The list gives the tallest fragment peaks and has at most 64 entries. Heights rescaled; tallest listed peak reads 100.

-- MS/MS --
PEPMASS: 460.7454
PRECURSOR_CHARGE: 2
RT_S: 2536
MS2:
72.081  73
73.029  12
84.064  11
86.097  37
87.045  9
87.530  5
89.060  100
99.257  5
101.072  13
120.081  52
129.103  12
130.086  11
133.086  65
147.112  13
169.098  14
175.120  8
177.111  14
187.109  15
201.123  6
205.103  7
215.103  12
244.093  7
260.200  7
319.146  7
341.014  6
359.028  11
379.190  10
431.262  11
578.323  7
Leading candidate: VDQFGNLK (prob. 99%)
Formula: C41H65N11O13
Theoretical neutral mass: 919.4763 Da
Error: -0.1 ppm
Backbone bonds with an ion: 5 of 7
Precursor neutral mass: 919.476 Da
Order taken from the database: V1-D2, G5-N6
Peak labels: 147.112 = y1 | 260.200 = y2 | 431.262 = y4 | 578.323 = y5 | 215.103 = b2 | 129.103 = y1-H2O | 130.086 = y1-NH3 | 187.109 = a2 | 244.093 = int DQ | 72.081 = immonium V | 86.097 = immonium L/I | 101.072 = immonium Q | 120.081 = immonium F

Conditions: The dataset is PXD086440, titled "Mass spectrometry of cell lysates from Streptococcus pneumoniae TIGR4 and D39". The study covers Streptococcus pneumoniae TIGR4 and Streptococcus pneumoniae D39. For digestion, trypsin was used. The peptides were measured on Q Exactive HF.